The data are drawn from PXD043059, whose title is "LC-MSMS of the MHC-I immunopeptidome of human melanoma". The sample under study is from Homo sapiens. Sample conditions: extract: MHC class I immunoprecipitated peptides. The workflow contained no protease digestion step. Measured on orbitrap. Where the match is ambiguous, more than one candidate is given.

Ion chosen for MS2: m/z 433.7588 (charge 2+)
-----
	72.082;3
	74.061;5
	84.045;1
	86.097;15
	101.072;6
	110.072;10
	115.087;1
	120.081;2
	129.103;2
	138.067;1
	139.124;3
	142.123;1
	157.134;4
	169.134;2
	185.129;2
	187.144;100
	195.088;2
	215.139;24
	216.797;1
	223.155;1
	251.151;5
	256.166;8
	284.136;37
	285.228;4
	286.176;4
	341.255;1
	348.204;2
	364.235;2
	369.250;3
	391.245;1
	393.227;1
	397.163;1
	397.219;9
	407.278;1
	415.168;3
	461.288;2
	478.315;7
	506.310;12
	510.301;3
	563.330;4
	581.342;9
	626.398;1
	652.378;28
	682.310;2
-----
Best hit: TLAAIIHGA
Match probability: 98%
Formula: C39H67N11O11; Calculated monoisotopic mass: 865.5022 Da; Precursor error: +1.0 ppm; Intensity explained: 81%; Bonds covered: 5 of 8; Protein: ATP-dependent translocase ABCB1 (ABCB1, P08183); Protein's organism: Homo sapiens; Measured neutral mass: 865.503 Da
Assigned peaks: a1 (74.06), imm L/I (86.10), imm H (110.07), int(LA-CO) (157.13), int(LA) (185.13), a2 (187.14), int(HG) (195.09), b2 (215.14), int(IH-CO) (223.16), int(IH) (251.15), int(LAA) (256.17), y3 (284.14), b3 (286.18), int(IIH) (364.24), int(LAAI) (369.25), y4 (397.22), y5 (510.30), y6 (581.34), y7 (652.38)